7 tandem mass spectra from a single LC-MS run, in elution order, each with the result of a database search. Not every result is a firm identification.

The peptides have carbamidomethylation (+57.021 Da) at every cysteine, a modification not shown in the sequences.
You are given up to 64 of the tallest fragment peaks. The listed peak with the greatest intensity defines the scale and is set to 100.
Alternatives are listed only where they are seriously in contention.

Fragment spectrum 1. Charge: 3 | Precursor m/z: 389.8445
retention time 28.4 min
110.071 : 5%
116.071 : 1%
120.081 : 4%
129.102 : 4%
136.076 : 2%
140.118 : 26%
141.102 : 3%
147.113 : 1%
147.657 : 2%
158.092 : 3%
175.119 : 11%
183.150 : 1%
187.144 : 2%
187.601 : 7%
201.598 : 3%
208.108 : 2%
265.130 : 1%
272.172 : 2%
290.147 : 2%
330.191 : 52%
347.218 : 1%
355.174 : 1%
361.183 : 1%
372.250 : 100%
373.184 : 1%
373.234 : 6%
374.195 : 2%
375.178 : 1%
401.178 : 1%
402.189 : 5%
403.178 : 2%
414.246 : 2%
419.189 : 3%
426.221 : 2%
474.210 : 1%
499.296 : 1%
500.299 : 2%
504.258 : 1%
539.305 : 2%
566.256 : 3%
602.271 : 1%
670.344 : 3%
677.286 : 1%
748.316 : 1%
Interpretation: QPGHAE(-h2o)FEDR
Probability: 90%
Close rivals: n/a
Modifications: dehydration on E6
Precursor error: +1.0 ppm
Share of listed intensity explained: 18%
Measured neutral mass: 1166.512 Da
Peak annotations:
110.071 : 5% "immonium H"
116.071 : 1% "?"
120.081 : 4% "immonium F"
129.102 : 4% "?"
136.076 : 2% "?"
140.118 : 26% "?"
141.102 : 3% "?"
147.113 : 1% "?"
147.657 : 2% "?"
158.092 : 3% "y1-NH3"
175.119 : 11% "y1"
183.150 : 1% "?"
187.144 : 2% "?"
187.601 : 7% "?"
201.598 : 3% "b4-H2O^2"
208.108 : 2% "b2-H2O"
265.130 : 1% "b3-H2O"
272.172 : 2% "?"
290.147 : 2% "y2"
330.191 : 52% "?"
347.218 : 1% "?"
355.174 : 1% "?"
361.183 : 1% "?"
372.250 : 100% "?"
373.184 : 1% "?"
373.234 : 6% "?"
374.195 : 2% "?"
375.178 : 1% "b7^2"
401.178 : 1% "y3-H2O"
402.189 : 5% "b4-H2O"
403.178 : 2% "b4-NH3"
414.246 : 2% "?"
419.189 : 3% "y3"
426.221 : 2% "?"
474.210 : 1% "b5-NH3"
499.296 : 1% "?"
500.299 : 2% "?"
504.258 : 1% "?"
539.305 : 2% "?"
566.256 : 3% "y4"
602.271 : 1% "b6"
670.344 : 3% "?"
677.286 : 1% "y5"
748.316 : 1% "y6"

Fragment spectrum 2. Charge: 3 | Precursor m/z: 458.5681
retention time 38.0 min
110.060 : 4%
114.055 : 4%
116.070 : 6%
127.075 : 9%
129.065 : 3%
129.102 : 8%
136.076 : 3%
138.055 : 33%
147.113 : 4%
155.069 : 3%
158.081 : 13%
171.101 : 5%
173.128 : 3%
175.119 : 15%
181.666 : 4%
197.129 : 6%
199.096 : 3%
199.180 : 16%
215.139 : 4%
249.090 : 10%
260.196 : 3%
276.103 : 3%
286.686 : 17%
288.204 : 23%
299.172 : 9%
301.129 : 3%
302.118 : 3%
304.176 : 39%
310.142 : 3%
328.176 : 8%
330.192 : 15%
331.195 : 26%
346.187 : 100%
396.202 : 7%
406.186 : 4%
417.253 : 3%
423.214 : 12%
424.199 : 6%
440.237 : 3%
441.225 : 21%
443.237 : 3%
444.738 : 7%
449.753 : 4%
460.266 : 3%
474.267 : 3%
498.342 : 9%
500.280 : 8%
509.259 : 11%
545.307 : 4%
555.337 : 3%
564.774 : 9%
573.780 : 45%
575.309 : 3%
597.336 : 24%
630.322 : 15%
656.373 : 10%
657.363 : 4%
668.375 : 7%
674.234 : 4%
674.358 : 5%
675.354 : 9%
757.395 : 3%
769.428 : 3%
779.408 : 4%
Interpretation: YHSDDKEPLLR via the M+1 peak
Probability: 25%
Close rivals: something unlisted - 75%
Measured neutral mass: 1372.682 Da (M+1 peak)
Peak annotations:
110.060 : 4% "?"
114.055 : 4% "?"
116.070 : 6% "?"
127.075 : 9% "?"
129.065 : 3% "?"
129.102 : 8% "?"
136.076 : 3% "immonium Y"
138.055 : 33% "?"
147.113 : 4% "?"
155.069 : 3% "?"
158.081 : 13% "?"
171.101 : 5% "?"
173.128 : 3% "?"
175.119 : 15% "y1"
181.666 : 4% "?"
197.129 : 6% "?"
199.096 : 3% "?"
199.180 : 16% "?"
215.139 : 4% "?"
249.090 : 10% "?"
260.196 : 3% "?"
276.103 : 3% "?"
286.686 : 17% "?"
288.204 : 23% "y2"
299.172 : 9% "?"
301.129 : 3% "b2"
302.118 : 3% "?"
304.176 : 39% "?"
310.142 : 3% "?"
328.176 : 8% "?"
330.192 : 15% "?"
331.195 : 26% "?"
346.187 : 100% "?"
396.202 : 7% "?"
406.186 : 4% "?"
417.253 : 3% "?"
423.214 : 12% "?"
424.199 : 6% "?"
440.237 : 3% "?"
441.225 : 21% "?"
443.237 : 3% "?"
444.738 : 7% "?"
449.753 : 4% "?"
460.266 : 3% "?"
474.267 : 3% "?"
498.342 : 9% "y4"
500.280 : 8% "?"
509.259 : 11% "?"
545.307 : 4% "?"
555.337 : 3% "?"
564.774 : 9% "?"
573.780 : 45% "?"
575.309 : 3% "?"
597.336 : 24% "?"
630.322 : 15% "?"
656.373 : 10% "?"
657.363 : 4% "?"
668.375 : 7% "?"
674.234 : 4% "?"
674.358 : 5% "?"
675.354 : 9% "?"
757.395 : 3% "?"
769.428 : 3% "?"
779.408 : 4% "?"

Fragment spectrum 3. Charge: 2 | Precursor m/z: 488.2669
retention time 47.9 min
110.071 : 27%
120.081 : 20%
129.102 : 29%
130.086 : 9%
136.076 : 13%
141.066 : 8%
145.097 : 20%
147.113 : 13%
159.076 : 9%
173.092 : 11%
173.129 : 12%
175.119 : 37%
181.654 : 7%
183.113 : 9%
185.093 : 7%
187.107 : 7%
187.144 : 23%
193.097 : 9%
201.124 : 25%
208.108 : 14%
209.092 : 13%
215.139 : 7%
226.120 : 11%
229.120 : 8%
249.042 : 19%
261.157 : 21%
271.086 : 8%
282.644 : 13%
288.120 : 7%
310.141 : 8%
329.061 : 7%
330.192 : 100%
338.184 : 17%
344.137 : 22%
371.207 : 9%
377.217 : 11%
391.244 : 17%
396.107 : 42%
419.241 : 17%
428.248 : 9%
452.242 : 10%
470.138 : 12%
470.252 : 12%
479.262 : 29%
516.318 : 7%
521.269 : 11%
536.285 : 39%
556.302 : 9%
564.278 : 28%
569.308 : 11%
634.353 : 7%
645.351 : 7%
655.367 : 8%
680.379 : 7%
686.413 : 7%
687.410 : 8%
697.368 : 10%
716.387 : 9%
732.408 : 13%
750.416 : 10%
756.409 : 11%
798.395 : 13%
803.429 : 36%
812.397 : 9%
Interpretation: TAAGW(kyn)QPLK
Probability: 35%
Close rivals: something unlisted - 65%
Measured neutral mass: 974.519 Da
Peak annotations:
110.071 : 27% "?"
120.081 : 20% "?"
129.102 : 29% "y1-H2O"
130.086 : 9% "y1-NH3"
136.076 : 13% "?"
141.066 : 8% "?"
145.097 : 20% "a2"
147.113 : 13% "y1"
159.076 : 9% "?"
173.092 : 11% "b2"
173.129 : 12% "?"
175.119 : 37% "?"
181.654 : 7% "?"
183.113 : 9% "?"
185.093 : 7% "?"
187.107 : 7% "?"
187.144 : 23% "?"
193.097 : 9% "?"
201.124 : 25% "?"
208.108 : 14% "?"
209.092 : 13% "?"
215.139 : 7% "?"
226.120 : 11% "b3-H2O"
229.120 : 8% "?"
249.042 : 19% "?"
261.157 : 21% "?"
271.086 : 8% "?"
282.644 : 13% "?"
288.120 : 7% "?"
310.141 : 8% "?"
329.061 : 7% "?"
330.192 : 100% "?"
338.184 : 17% "?"
344.137 : 22% "?"
371.207 : 9% "?"
377.217 : 11% "?"
391.244 : 17% "?"
396.107 : 42% "?"
419.241 : 17% "?"
428.248 : 9% "?"
452.242 : 10% "?"
470.138 : 12% "?"
470.252 : 12% "?"
479.262 : 29% "prec-H2O^2"
516.318 : 7% "?"
521.269 : 11% "?"
536.285 : 39% "?"
556.302 : 9% "?"
564.278 : 28% "?"
569.308 : 11% "?"
634.353 : 7% "?"
645.351 : 7% "?"
655.367 : 8% "?"
680.379 : 7% "?"
686.413 : 7% "?"
687.410 : 8% "?"
697.368 : 10% "?"
716.387 : 9% "?"
732.408 : 13% "y6"
750.416 : 10% "?"
756.409 : 11% "?"
798.395 : 13% "?"
803.429 : 36% "y7"
812.397 : 9% "b8-NH3"

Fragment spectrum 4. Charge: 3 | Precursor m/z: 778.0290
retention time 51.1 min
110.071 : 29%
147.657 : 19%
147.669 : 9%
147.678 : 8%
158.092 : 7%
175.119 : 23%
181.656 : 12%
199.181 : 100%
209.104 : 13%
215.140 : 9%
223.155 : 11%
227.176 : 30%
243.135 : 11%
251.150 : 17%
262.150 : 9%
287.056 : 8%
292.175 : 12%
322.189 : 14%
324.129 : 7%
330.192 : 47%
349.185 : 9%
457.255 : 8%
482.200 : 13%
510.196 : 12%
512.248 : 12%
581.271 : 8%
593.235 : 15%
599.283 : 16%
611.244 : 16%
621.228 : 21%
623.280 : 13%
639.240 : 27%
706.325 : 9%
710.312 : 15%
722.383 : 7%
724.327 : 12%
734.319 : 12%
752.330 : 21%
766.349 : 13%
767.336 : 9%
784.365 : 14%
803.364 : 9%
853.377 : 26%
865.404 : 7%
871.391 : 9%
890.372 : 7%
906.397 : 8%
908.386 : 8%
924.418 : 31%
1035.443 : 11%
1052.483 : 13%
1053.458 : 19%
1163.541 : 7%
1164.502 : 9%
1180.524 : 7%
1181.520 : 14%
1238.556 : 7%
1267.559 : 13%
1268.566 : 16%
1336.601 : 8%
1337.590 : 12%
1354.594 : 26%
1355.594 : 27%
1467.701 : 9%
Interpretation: LLEGEDAHLSSQQAS(-h2o)GQSYSSR
Probability: 75%
Close rivals: LLEGEDAHLSSQQASGQS(-h2o)YSSR - 10%; something unlisted - 15%
Measured neutral mass: 2331.065 Da
Peak annotations (first sequence):
110.071 : 29% "immonium H"
147.657 : 19% "?"
147.669 : 9% "?"
147.678 : 8% "?"
158.092 : 7% "y1-NH3"
175.119 : 23% "y1"
181.656 : 12% "?"
199.181 : 100% "a2"
209.104 : 13% "internal AH"
215.140 : 9% "internal LE-CO"
223.155 : 11% "internal HL-CO"
227.176 : 30% "b2"
243.135 : 11% "internal LE"
251.150 : 17% "internal HL"
262.150 : 9% "y2"
287.056 : 8% "?"
292.175 : 12% "?"
322.189 : 14% "internal AHL"
324.129 : 7% "internal DAH"
330.192 : 47% "?"
349.185 : 9% "y3"
457.255 : 8% "?"
482.200 : 13% "?"
510.196 : 12% "?"
512.248 : 12% "y4"
581.271 : 8% "y5-H2O"
593.235 : 15% "?"
599.283 : 16% "y5"
611.244 : 16% "?"
621.228 : 21% "?"
623.280 : 13% "?"
639.240 : 27% "?"
706.325 : 9% "?"
710.312 : 15% "y6-NH3"
722.383 : 7% "?"
724.327 : 12% "?"
734.319 : 12% "?"
752.330 : 21% "?"
766.349 : 13% "y7-H2O"
767.336 : 9% "y7-NH3"
784.365 : 14% "y7"
803.364 : 9% "b16^2"
853.377 : 26% "y8"
865.404 : 7% "b8"
871.391 : 9% "?"
890.372 : 7% "?"
906.397 : 8% "y9-H2O"
908.386 : 8% "?"
924.418 : 31% "y9"
1035.443 : 11% "y10-NH3"
1052.483 : 13% "y10"
1053.458 : 19% "y20^2"
1163.541 : 7% "?"
1164.502 : 9% "?"
1180.524 : 7% "y11"
1181.520 : 14% "?"
1238.556 : 7% "?"
1267.559 : 13% "y12"
1268.566 : 16% "y12 isotope"
1336.601 : 8% "y13-H2O"
1337.590 : 12% "y13-NH3"
1354.594 : 26% "y13"
1355.594 : 27% "y13 isotope"
1467.701 : 9% "y14"

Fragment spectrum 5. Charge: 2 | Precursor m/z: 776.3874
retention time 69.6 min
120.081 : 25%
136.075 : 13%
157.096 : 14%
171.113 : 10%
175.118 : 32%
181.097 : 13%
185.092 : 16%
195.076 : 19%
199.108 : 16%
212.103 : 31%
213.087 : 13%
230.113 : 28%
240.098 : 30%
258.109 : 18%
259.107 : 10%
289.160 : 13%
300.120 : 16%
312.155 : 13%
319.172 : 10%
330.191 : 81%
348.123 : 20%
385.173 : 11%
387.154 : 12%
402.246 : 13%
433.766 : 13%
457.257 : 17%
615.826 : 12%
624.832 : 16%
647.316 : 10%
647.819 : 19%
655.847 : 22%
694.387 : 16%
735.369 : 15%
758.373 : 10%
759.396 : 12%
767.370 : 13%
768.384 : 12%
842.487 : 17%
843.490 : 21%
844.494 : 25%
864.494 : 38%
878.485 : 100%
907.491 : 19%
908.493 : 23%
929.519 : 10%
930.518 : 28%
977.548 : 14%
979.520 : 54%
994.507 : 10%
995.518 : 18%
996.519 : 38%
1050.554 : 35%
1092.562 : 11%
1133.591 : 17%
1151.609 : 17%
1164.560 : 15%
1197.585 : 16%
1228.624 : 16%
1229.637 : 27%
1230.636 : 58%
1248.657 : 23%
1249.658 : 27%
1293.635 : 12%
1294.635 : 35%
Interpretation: DSTPTAN(deam)GIYIVGSR
Probability: 99%
Close rivals: n/a
Modifications: deamidation on N7
Precursor error: +1.7 ppm
Share of listed intensity explained: 27%
Measured neutral mass: 1550.760 Da
Peak annotations:
120.081 : 25% "?"
136.075 : 13% "immonium Y"
157.096 : 14% "?"
171.113 : 10% "?"
175.118 : 32% "y1"
181.097 : 13% "?"
185.092 : 16% "?"
195.076 : 19% "?"
199.108 : 16% "?"
212.103 : 31% "?"
213.087 : 13% "?"
230.113 : 28% "?"
240.098 : 30% "?"
258.109 : 18% "?"
259.107 : 10% "?"
289.160 : 13% "?"
300.120 : 16% "?"
312.155 : 13% "?"
319.172 : 10% "y3"
330.191 : 81% "?"
348.123 : 20% "?"
385.173 : 11% "internal PTAN(deam)"
387.154 : 12% "?"
402.246 : 13% "?"
433.766 : 13% "?"
457.257 : 17% "?"
615.826 : 12% "y12-H2O^2"
624.832 : 16% "y12^2"
647.316 : 10% "?"
647.819 : 19% "?"
655.847 : 22% "?"
694.387 : 16% "y6"
735.369 : 15% "?"
758.373 : 10% "?"
759.396 : 12% "?"
767.370 : 13% "?"
768.384 : 12% "?"
842.487 : 17% "?"
843.490 : 21% "?"
844.494 : 25% "?"
864.494 : 38% "y8"
878.485 : 100% "?"
907.491 : 19% "?"
908.493 : 23% "?"
929.519 : 10% "?"
930.518 : 28% "?"
977.548 : 14% "?"
979.520 : 54% "y9"
994.507 : 10% "?"
995.518 : 18% "?"
996.519 : 38% "?"
1050.554 : 35% "y10"
1092.562 : 11% "?"
1133.591 : 17% "y11-H2O"
1151.609 : 17% "y11"
1164.560 : 15% "?"
1197.585 : 16% "?"
1228.624 : 16% "?"
1229.637 : 27% "?"
1230.636 : 58% "y12-H2O"
1248.657 : 23% "y12"
1249.658 : 27% "y12 isotope"
1293.635 : 12% "?"
1294.635 : 35% "?"

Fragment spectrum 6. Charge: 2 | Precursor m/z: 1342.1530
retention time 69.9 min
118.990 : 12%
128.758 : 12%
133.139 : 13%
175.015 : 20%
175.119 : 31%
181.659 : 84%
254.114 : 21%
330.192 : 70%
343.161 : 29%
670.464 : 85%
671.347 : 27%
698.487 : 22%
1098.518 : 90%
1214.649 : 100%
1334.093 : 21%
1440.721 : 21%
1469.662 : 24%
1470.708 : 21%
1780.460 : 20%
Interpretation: (ac)-TQAATRPTNDAGQDGGNNSDILVVAR
Probability: 40%
Close rivals: something unlisted - 60%
Measured neutral mass: 2682.291 Da
Peak annotations:
118.990 : 12% "?"
128.758 : 12% "?"
133.139 : 13% "?"
175.015 : 20% "?"
175.119 : 31% "y1"
181.659 : 84% "?"
254.114 : 21% "b2-H2O"
330.192 : 70% "?"
343.161 : 29% "b3"
670.464 : 85% "y6"
671.347 : 27% "b6"
698.487 : 22% "?"
1098.518 : 90% "b10"
1214.649 : 100% "y12"
1334.093 : 21% "?"
1440.721 : 21% "?"
1469.662 : 24% "b14"
1470.708 : 21% "?"
1780.460 : 20% "?"

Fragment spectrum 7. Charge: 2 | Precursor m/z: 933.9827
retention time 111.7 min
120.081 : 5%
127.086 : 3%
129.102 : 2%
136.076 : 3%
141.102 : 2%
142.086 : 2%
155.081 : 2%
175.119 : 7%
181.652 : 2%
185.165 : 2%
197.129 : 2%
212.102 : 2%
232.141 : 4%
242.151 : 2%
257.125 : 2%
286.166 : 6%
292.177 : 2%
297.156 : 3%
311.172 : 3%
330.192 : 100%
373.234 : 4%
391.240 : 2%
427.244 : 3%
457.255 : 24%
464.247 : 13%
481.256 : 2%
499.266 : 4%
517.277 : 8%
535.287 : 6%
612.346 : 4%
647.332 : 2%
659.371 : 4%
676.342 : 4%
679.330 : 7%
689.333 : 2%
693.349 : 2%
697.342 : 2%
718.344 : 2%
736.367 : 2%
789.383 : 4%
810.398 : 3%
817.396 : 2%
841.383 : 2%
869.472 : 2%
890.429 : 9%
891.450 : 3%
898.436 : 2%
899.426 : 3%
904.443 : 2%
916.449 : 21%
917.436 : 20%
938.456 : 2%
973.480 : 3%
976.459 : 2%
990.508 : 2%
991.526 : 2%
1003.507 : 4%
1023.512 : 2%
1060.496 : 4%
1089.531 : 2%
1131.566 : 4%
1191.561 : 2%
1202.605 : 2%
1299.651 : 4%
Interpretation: GVTPVNPAQLTAEELDGR
Probability: 90%
Close rivals: n/a
Modifications: none
Precursor error: +1.4 ppm
Share of listed intensity explained: 12%
Measured neutral mass: 1865.951 Da
Peptide ends: one end was not made by the enzyme
Peak annotations:
120.081 : 5% "?"
127.086 : 3% "?"
129.102 : 2% "a2"
136.076 : 3% "?"
141.102 : 2% "?"
142.086 : 2% "?"
155.081 : 2% "?"
175.119 : 7% "y1"
181.652 : 2% "?"
185.165 : 2% "?"
197.129 : 2% "?"
212.102 : 2% "?"
232.141 : 4% "y2"
242.151 : 2% "?"
257.125 : 2% "?"
286.166 : 6% "?"
292.177 : 2% "?"
297.156 : 3% "?"
311.172 : 3% "?"
330.192 : 100% "?"
373.234 : 4% "?"
391.240 : 2% "?"
427.244 : 3% "?"
457.255 : 24% "?"
464.247 : 13% "?"
481.256 : 2% "?"
499.266 : 4% "?"
517.277 : 8% "?"
535.287 : 6% "?"
612.346 : 4% "?"
647.332 : 2% "?"
659.371 : 4% "?"
676.342 : 4% "?"
679.330 : 7% "?"
689.333 : 2% "?"
693.349 : 2% "?"
697.342 : 2% "?"
718.344 : 2% "y6"
736.367 : 2% "?"
789.383 : 4% "y7"
810.398 : 3% "?"
817.396 : 2% "?"
841.383 : 2% "?"
869.472 : 2% "?"
890.429 : 9% "y8"
891.450 : 3% "?"
898.436 : 2% "?"
899.426 : 3% "?"
904.443 : 2% "?"
916.449 : 21% "?"
917.436 : 20% "?"
938.456 : 2% "?"
973.480 : 3% "?"
976.459 : 2% "?"
990.508 : 2% "?"
991.526 : 2% "?"
1003.507 : 4% "y9"
1023.512 : 2% "?"
1060.496 : 4% "?"
1089.531 : 2% "?"
1131.566 : 4% "y10"
1191.561 : 2% "?"
1202.605 : 2% "y11"
1299.651 : 4% "y12"

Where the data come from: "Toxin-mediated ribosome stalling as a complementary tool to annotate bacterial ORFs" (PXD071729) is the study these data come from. The sample under study is from Mycobacterium tuberculosis H37Rv. Cleavage enzyme: trypsin. Data acquired on Orbitrap Eclipse.